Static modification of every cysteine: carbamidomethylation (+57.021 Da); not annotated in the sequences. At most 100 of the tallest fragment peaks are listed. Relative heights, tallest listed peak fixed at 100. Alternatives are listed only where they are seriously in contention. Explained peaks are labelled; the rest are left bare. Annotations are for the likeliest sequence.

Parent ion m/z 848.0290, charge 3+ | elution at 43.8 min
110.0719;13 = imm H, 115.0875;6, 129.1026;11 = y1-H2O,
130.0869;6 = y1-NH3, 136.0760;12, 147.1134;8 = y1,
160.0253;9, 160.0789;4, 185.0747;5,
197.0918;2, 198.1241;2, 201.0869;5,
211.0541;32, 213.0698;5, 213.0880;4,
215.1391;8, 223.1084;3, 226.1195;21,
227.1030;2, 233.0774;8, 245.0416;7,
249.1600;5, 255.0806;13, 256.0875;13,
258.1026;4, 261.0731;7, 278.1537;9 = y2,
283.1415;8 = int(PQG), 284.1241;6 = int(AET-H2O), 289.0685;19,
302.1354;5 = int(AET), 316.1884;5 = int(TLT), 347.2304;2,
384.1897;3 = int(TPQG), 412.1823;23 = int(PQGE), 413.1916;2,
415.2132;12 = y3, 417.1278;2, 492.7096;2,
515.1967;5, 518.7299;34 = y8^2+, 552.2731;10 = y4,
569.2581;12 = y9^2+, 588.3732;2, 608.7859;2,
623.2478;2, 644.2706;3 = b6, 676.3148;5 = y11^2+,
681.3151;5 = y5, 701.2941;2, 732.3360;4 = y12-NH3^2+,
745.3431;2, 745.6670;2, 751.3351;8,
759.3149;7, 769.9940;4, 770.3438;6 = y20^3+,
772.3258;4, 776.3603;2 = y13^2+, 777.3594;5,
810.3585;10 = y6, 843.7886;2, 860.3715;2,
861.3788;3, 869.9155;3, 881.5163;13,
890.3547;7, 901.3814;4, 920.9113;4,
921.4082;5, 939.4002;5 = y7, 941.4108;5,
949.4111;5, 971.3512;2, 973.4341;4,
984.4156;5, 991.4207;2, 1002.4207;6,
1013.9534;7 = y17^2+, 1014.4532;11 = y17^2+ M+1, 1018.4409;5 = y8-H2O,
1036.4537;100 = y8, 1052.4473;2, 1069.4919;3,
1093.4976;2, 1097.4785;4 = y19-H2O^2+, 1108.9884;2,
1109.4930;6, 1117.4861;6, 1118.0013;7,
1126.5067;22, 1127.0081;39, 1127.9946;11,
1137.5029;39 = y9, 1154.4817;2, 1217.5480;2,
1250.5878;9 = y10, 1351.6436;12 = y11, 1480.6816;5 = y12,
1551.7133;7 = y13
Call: MTPQGECSVAETLTPEEEHHMK with an M+1 precursor
Posterior probability: 0.80
Other possibilities: MTPQ(deam)GECSVAETLTPEEEHHMK (0.10)
Measured neutral mass: 2541.065 Da (M+1 peak)

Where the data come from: organism=Homo sapiens. Digestion of the proteins employed trypsin. Acquired with HCD fragmentation.